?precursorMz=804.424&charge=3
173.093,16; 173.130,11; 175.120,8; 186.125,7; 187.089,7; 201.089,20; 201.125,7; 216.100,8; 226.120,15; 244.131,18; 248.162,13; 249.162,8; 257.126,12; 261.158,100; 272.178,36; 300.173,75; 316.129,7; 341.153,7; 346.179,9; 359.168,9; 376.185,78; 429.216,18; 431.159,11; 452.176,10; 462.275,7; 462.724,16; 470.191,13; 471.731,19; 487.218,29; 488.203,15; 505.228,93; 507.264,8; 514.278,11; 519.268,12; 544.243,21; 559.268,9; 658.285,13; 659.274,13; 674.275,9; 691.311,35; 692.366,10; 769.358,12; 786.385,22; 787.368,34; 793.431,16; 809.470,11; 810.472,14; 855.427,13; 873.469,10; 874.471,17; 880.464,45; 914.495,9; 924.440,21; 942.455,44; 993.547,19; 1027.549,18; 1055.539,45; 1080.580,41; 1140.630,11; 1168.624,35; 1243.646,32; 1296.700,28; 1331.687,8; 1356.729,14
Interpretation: AEAMRPAQSILYSLSTK(cam)QMTK
Chance of being right: 0.70
Observed mass: 2410.250 Da
Matched peaks: 248.162 y2, 507.264 y4, 793.431 y6, 880.464 y7, 993.547 y8, 1080.580 y9, 1243.646 y10, 1356.729 y11, 201.089 b2, 559.268 b5, 855.427 b8, 942.455 b9, 471.731 b9++, 1055.539 b10, 1168.624 b11, 1331.687 b12, 924.440 b9-H2O, 462.724 b9-H2O++, 519.268 b10-H2O++, 173.093 a2, 244.131 a3, 1027.549 a10, 1140.630 a11

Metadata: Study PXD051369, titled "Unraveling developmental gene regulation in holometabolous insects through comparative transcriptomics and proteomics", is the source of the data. Material from Bombyx mori was analysed. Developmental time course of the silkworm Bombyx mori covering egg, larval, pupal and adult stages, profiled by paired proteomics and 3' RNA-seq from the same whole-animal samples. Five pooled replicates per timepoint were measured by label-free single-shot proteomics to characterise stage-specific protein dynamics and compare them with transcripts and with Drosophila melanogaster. Recorded for this sample: material: whole animal; time: egg, freshly laid (white); stage: egg. The protein sample was treated with trypsin for digestion. The peptide ions were fragmented by HCD; the mass spectrometer was Orbitrap Exploris 480.